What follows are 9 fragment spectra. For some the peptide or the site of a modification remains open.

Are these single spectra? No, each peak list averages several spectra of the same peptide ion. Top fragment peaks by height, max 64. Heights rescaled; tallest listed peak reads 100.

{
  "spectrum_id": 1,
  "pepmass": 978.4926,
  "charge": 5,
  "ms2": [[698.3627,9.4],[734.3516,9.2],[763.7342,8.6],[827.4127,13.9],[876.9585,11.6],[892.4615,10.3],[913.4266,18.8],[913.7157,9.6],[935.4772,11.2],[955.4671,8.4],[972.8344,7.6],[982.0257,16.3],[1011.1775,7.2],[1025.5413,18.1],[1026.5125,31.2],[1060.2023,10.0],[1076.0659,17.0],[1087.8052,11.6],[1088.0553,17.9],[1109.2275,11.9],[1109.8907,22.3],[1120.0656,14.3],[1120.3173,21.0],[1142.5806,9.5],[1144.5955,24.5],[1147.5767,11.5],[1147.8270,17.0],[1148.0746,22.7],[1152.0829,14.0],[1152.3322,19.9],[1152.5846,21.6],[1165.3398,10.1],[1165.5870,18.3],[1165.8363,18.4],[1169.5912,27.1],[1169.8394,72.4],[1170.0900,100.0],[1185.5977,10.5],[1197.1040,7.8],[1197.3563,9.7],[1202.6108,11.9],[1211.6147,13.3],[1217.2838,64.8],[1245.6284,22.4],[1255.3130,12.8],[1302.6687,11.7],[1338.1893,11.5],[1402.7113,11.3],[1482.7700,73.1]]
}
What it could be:
1. NVAQEYLNGHIPGAVFFDIEALSDHTSPLPHMLPRPETFAVAMR (0.90)
Modified residues: none; Molecular formula: C221H335N59O63S2
Explained peaks:
876.9585: y15^2
972.8344: y26^3
982.0257: y17^2
1011.1775: y27^3
1025.5413: y18^2
1060.2023: y28^3
1076.0659: y19^2
1109.2275: y29^3
1144.5955: y20^2
1217.2838: y33^3
1245.6284: y22^2

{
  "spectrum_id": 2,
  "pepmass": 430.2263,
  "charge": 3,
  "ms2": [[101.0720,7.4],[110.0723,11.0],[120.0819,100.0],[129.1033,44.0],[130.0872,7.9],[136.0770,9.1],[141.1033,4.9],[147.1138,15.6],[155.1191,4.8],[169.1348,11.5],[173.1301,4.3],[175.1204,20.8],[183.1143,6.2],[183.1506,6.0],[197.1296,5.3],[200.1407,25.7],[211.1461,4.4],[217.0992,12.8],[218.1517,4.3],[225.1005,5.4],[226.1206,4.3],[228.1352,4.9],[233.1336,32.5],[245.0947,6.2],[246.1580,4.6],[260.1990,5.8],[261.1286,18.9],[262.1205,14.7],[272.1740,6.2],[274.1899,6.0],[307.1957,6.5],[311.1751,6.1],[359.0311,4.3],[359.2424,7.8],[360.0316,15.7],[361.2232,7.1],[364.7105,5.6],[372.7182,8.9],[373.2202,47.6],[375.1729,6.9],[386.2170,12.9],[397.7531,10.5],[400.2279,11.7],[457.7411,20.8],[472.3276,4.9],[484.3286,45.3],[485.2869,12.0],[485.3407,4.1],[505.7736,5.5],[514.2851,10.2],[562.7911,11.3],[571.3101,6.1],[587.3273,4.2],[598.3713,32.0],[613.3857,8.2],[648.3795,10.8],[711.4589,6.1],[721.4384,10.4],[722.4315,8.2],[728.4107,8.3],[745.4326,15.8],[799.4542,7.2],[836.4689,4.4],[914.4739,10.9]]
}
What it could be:
1. N[Deamidated]LSHNYSLLAR (0.75)
2. NLSHN[Deamidated]YSLLAR (0.15)
The peaks do not settle the modification site.
Explained peaks for the leading candidate:
110.0723: imm(H)
136.0770: imm(Y)
175.1204: y1
246.1580: y2
359.2424: y3
472.3276: y4
587.3273: y10^2
722.4315: y6
836.4689: y7
Looks chimeric with: FNIDADKVNPR (3+), giving b2 262.1205, y2 272.1740, y3 386.2170, y4 485.2869, y5 613.3857, y6 728.4107, y7 799.4542, y8 914.4739

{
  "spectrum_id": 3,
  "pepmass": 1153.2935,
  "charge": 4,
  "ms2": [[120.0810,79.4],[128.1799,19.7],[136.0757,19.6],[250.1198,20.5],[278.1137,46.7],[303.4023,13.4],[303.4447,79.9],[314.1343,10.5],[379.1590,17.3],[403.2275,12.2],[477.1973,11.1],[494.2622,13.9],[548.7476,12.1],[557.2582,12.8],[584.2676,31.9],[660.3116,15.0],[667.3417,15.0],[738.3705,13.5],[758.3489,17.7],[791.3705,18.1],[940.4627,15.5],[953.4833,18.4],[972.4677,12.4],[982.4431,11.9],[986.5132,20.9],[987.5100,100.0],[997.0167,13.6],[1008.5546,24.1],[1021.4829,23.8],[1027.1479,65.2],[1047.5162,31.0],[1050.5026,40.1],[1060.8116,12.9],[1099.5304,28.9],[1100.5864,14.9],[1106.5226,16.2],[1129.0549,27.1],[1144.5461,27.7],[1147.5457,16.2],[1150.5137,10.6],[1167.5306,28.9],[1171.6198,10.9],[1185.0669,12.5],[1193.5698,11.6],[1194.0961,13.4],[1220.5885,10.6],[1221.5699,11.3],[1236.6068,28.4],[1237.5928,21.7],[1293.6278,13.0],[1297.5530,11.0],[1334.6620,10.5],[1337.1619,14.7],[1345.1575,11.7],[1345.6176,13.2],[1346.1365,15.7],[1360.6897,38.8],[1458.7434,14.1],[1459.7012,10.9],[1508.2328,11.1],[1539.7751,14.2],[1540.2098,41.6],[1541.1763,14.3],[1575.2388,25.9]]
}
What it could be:
1. NPQVDIAEDNAFFPSEYSLSQ[Deamidated]YTSPVSDLDGVDYPKPYRGK (0.50)
2. NPQVDIAEDN[Deamidated]AFFPSEYSLSQYTSPVSDLDGVDYPKPYRGK (0.35)
The peaks do not settle the modification site.
Explained peaks for the leading candidate:
120.0810: imm(F)
136.0757: imm(Y)
314.1343: internal PSE
477.1973: internal PSEY
667.3417: b6
738.3705: b7
953.4833: y17^2
982.4431: b9
997.0167: y18^2
1008.5546: y8
1047.5162: y19^2
1050.5026: y28^3
1099.5304: y29^3
1106.5226: y9-NH3
1129.0549: y20^2
1150.5137: b11-NH3
1167.5306: b11
1185.0669: y21-NH3^2
1193.5698: y21^2
1293.6278: y23^2
1297.5530: b12-NH3
1337.1619: y24^2
1575.2388: y28^2

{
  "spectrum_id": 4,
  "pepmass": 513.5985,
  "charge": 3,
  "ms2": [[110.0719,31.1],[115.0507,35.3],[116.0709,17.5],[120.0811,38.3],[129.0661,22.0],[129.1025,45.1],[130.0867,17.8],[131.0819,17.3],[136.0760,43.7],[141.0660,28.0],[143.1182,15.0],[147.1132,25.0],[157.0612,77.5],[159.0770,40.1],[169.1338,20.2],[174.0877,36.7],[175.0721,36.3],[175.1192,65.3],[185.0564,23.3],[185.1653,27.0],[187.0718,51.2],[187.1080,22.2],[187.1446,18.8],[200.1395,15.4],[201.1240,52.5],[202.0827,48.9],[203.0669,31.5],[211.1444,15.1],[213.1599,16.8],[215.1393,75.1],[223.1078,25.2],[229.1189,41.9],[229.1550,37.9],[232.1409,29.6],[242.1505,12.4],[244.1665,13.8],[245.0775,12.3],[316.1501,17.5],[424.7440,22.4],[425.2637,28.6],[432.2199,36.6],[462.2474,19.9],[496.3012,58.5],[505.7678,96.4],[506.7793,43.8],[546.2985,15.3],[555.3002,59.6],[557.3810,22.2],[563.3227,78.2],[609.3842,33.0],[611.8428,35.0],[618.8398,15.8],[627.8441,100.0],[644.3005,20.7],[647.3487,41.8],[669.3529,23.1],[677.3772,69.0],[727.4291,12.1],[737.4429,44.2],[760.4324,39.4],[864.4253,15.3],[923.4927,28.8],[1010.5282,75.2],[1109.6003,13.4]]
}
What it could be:
1. NSDLVSYITRQDK (0.99)
Modified residues: none; Molecular formula: C65H107N19O24
Explained peaks:
129.1025: y1-H2O
130.0867: y1-NH3
136.0760: imm(Y)
147.1132: y1
174.0877: a2
185.0564: b2-NH3
202.0827: b2
316.1501: internal SDL
462.2474: y7^2
505.7678: y8^2
546.2985: y4
555.3002: y9^2
611.8428: y10^2
647.3487: y5
669.3529: y11^2
760.4324: y6
923.4927: y7
1010.5282: y8
1109.6003: y9

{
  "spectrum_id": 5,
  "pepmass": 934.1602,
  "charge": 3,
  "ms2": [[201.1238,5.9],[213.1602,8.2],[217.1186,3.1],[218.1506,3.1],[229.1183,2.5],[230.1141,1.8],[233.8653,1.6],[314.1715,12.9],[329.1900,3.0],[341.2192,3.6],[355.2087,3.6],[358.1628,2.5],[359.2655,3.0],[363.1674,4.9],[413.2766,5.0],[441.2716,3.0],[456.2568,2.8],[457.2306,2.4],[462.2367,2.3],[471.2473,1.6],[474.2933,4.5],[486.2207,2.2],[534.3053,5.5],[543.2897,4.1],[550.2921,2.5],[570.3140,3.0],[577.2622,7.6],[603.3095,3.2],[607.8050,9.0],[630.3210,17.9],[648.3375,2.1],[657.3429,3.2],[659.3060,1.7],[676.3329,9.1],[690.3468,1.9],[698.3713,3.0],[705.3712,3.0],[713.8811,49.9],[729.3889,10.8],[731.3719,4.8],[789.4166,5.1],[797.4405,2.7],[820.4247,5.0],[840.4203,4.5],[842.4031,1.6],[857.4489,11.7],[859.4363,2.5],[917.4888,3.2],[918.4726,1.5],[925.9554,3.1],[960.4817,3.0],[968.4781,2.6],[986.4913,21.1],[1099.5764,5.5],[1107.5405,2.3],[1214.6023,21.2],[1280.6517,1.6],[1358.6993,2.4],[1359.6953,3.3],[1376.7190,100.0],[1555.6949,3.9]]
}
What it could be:
1. MQGSVTEFLKPRLVDIEQVSSTHAK (0.99)
Modified residues: none; Molecular formula: C122H202N34O39S
Explained peaks:
201.1238: y2-NH3
213.1602: internal LV
218.1506: y2
229.1183: internal DI
355.2087: y3
358.1628: internal DIE
441.2716: internal LVDI
456.2568: y4
457.2306: internal VDIE
486.2207: internal DIEQ
543.2897: y5
550.2921: y10^2
607.8050: y11^2
630.3210: y6
648.3375: y12-H2O^2
657.3429: y12^2
705.3712: y13-NH3^2
713.8811: y13^2
729.3889: y7
840.4203: y8-NH3
857.4489: y8
968.4781: y9-H2O
986.4913: y9
1099.5764: y10
1214.6023: y11

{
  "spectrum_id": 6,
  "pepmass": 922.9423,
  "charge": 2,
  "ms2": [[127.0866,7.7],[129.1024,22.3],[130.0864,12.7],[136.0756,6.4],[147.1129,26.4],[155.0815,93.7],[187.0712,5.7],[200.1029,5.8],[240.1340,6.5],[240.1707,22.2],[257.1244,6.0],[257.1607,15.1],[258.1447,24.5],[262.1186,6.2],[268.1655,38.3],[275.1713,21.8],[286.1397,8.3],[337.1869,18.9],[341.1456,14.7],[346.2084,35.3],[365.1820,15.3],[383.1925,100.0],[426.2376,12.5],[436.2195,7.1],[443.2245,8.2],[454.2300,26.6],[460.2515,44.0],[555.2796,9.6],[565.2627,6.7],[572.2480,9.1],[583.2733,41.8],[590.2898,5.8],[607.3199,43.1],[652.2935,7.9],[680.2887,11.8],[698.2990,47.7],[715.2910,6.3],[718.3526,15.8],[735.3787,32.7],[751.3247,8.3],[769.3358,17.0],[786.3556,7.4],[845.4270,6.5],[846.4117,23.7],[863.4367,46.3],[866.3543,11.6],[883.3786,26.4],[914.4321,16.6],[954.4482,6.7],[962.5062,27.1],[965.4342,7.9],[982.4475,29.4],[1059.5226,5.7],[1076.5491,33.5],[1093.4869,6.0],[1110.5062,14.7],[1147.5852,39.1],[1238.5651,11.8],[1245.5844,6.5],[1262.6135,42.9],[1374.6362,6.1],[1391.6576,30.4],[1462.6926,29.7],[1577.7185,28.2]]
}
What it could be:
1. PGIDAEDANVQQFNAQK (0.99)
Modified residues: none; Molecular formula: C78H121N23O29
Explained peaks:
127.0866: a2
129.1024: y1-H2O
130.0864: y1-NH3
147.1129: y1
155.0815: b2
187.0712: internal DA
200.1029: internal AQ
240.1707: a3
257.1244: internal QQ
257.1607: y2-H2O
258.1447: y2-NH3
262.1186: internal FN
268.1655: b3
275.1713: y2
286.1397: internal GID
346.2084: y3
365.1820: b4-H2O
383.1925: b4
426.2376: a5
436.2195: b5-H2O
443.2245: y4-NH3
454.2300: b5
460.2515: y4
555.2796: a6
565.2627: b6-H2O
583.2733: b6
590.2898: y5-NH3
607.3199: y5
680.2887: b7-H2O
698.2990: b7
718.3526: y6-NH3
735.3787: y6
751.3247: b8-H2O
769.3358: b8
846.4117: y7-NH3
863.4367: y7
866.3543: b9-NH3
883.3786: b9
914.4321: precursor-NH3^2
954.4482: a10
962.5062: y8
982.4475: b10
1059.5226: y9-NH3
1076.5491: y9
1093.4869: b11-NH3
1110.5062: b11
1147.5852: y10
1238.5651: b12
1245.5844: y11-NH3
1262.6135: y11
1374.6362: y12-NH3
1391.6576: y12
1462.6926: y13
1577.7185: y14

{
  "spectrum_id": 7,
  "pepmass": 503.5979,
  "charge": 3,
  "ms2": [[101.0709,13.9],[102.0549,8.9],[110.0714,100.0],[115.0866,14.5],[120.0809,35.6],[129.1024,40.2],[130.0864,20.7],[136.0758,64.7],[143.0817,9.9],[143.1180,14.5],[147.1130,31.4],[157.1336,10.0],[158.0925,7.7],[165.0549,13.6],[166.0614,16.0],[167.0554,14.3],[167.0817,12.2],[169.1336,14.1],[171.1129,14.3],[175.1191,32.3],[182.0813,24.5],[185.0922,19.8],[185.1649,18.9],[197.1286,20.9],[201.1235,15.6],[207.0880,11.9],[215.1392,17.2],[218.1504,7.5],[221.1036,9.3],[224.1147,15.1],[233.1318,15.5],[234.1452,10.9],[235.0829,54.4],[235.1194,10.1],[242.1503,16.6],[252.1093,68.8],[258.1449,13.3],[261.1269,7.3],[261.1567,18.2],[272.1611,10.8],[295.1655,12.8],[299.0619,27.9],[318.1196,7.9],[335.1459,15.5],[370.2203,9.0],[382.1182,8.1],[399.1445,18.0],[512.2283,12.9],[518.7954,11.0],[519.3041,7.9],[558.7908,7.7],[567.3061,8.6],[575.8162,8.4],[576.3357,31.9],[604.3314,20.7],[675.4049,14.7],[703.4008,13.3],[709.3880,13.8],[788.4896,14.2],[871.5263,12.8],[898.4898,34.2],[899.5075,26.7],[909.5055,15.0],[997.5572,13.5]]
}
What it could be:
1. NHM[Oxidation]LVGGVRPHLY (0.99)
Modified residues: oxidation on M3; Molecular formula: C67H105N21O17S
Explained peaks:
110.0714: imm(H)
136.0758: imm(Y)
182.0813: y1
224.1147: a2
235.0829: b2-NH3
252.1093: b2
295.1655: y2
335.1459: b3-CH4SO
370.2203: internal GGVR
382.1182: b3-NH3
399.1445: b3
512.2283: b4
898.4898: y8
899.5075: y8 M+1
997.5572: y9

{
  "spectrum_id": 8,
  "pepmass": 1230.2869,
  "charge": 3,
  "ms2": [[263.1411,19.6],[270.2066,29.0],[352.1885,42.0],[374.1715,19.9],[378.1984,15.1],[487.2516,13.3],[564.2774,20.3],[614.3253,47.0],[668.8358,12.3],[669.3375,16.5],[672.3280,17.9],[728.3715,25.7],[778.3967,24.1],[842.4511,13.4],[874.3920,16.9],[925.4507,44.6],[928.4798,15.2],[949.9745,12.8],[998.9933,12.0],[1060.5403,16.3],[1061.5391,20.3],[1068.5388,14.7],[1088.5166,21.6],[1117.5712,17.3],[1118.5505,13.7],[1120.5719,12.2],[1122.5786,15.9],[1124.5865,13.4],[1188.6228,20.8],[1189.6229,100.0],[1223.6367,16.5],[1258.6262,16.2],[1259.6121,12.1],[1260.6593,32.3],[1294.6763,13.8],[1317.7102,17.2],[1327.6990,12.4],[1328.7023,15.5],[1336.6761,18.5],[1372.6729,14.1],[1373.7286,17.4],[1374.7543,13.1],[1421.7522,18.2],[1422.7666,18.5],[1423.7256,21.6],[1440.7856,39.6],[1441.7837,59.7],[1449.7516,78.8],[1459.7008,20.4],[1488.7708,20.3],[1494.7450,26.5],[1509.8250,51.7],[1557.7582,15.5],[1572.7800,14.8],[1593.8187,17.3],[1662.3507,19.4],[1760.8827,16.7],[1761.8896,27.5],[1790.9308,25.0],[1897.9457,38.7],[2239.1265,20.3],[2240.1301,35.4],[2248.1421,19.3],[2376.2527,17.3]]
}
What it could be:
1. NRGTSVYFPSQVIPMLPEVLSN[Deamidated]GLC[Carbamidomethyl]SLNPQVDR (0.90)
Modified residues: deamidation on N22 and carbamidomethylation on C25; Molecular formula: C161H258N44O51S2
Explained peaks:
614.3253: y5
668.8358: b12^2
669.3375: b12^2 M+1
728.3715: y6
778.3967: b7
925.4507: b8
928.4798: y8
949.9745: y17^2
1088.5166: y9
1120.5719: y20^2
1258.6262: y11
1259.6121: y11 M+1
1336.6761: b12
1372.6729: b25-NH3^2
1373.7286: y25-H2O^2
1421.7522: a13
1422.7666: a13 M+1
1449.7516: b13
1790.9308: b16
2240.1301: y20

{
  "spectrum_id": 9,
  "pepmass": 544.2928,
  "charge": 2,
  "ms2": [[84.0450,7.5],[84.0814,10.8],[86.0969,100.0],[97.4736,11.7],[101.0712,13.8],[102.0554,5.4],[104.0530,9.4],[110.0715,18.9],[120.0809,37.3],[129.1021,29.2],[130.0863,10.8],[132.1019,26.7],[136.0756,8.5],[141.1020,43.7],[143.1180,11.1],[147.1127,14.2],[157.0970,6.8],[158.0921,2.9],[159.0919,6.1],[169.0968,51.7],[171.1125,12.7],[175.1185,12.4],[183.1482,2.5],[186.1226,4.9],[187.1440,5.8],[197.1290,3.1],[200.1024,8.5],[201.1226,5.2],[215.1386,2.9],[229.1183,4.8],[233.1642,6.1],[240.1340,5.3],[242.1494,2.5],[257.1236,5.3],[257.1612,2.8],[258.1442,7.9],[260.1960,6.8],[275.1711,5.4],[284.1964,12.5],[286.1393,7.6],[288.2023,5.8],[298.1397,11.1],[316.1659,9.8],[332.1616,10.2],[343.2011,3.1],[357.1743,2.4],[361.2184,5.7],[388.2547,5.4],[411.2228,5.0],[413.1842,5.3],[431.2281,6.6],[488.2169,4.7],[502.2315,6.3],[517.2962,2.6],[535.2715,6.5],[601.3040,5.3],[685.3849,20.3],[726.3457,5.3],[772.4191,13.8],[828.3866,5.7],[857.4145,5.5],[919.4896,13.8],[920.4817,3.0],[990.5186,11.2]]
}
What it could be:
1. PAFSPAELQK (0.99)
Modified residues: none; Molecular formula: C50H78N12O15
Explained peaks:
84.0450: imm(E-H2O)
84.0814: imm(K-NH3)
86.0969: imm(L/I)
101.0712: imm(Q)
102.0554: imm(E)
120.0809: imm(F)
129.1021: y1-H2O
130.0863: y1-NH3
141.1020: a2
147.1127: y1
169.0968: b2
242.1494: internal LQ
257.1612: y2-H2O
258.1442: y2-NH3
275.1711: y2
298.1397: internal PAE
316.1659: b3
332.1616: internal FSP
343.2011: y6^2
388.2547: y3
411.2228: internal PAEL
517.2962: y4
685.3849: y6
772.4191: y7
919.4896: y8
920.4817: y8 M+1
990.5186: y9

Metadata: Sample organism: Escherichia coli. Fragmentation method: HCD.